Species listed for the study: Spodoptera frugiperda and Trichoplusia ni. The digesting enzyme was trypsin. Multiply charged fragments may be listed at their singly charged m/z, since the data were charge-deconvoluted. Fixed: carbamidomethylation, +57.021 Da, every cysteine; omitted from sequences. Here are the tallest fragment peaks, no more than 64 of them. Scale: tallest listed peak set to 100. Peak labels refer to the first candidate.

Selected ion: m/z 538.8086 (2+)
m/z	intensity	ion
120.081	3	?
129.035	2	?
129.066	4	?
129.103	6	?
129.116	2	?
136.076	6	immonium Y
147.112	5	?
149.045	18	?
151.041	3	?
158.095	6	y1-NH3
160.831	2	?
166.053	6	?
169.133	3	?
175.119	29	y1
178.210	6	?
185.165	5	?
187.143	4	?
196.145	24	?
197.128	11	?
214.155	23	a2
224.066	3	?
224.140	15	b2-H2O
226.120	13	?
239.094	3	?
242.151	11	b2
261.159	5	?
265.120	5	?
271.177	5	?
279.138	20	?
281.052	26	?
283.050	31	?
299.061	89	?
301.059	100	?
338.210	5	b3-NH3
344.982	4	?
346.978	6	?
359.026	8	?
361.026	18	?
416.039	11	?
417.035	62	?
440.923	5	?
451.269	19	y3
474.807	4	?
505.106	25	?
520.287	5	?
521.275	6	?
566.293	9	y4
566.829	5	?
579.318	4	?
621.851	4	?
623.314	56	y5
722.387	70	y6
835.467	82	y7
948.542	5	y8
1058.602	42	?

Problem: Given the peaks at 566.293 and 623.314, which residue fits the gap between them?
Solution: The spacing of 57.021 matches glycine (G), whose residue mass is 57.021.

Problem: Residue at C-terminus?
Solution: R (arginine).

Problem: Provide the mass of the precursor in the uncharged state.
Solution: First m/z − 1.00728, then × 2: 1075.603 Da.

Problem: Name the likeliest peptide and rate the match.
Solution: QIIVGDLYR
Estimated confidence: high
Other possibilities: n/a

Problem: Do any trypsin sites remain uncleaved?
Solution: No.

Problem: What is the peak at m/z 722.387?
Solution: The ion observed at m/z 722.387 is y6. It represents the last 6 residues (VGDLYR), charge 1+.

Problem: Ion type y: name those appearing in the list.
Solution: y1, y3, y4, y5, y6, y7 and y8.